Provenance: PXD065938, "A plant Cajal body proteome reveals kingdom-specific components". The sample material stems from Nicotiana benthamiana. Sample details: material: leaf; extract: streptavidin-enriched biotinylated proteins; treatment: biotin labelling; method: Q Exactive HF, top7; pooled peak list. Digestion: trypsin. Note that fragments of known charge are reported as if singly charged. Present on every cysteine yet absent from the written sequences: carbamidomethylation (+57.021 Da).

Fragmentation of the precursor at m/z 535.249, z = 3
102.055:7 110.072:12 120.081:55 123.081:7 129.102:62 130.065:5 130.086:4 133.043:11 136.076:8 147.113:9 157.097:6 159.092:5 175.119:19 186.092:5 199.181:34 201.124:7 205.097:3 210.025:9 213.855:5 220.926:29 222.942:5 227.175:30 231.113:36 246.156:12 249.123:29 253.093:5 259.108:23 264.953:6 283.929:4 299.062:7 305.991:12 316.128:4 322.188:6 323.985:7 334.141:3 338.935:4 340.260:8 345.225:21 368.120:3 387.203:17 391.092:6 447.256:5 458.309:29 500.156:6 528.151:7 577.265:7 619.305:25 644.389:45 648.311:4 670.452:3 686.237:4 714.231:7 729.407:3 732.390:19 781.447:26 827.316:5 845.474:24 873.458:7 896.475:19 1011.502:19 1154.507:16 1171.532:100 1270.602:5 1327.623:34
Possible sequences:
* EFGVCDDHWIVAR - 99%
Explained intensity: 61%; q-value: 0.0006; Precursor neutral mass: 1602.725 Da; Order not fixed by the main ion series: E1-F2
What each peak is: 175.119 = y1, 246.156 = y2, 345.225 = y3, 458.309 = y4, 644.389 = y5, 781.447 = y6, 896.475 = y7, 1011.502 = y8, 1171.532 = y9, 1270.602 = y10, 1327.623 = y11, 334.141 = b3, 1154.507 = y9-17, 577.265 = y9-18^2, 259.108 = b2-18, 316.128 = b3-18, 102.055 = a1, 249.123 = a2, 129.102 = int(GV-28), 157.097 = int(GV), 205.097 = int(FG), 253.093 = int(DH), 368.120 = int(DDH), 391.092 = int(CDD), 528.151 = int(CDDH), 110.072 = Imm-H, 120.081 = Imm-F, 133.043 = Imm-C(cam), 159.092 = Imm-W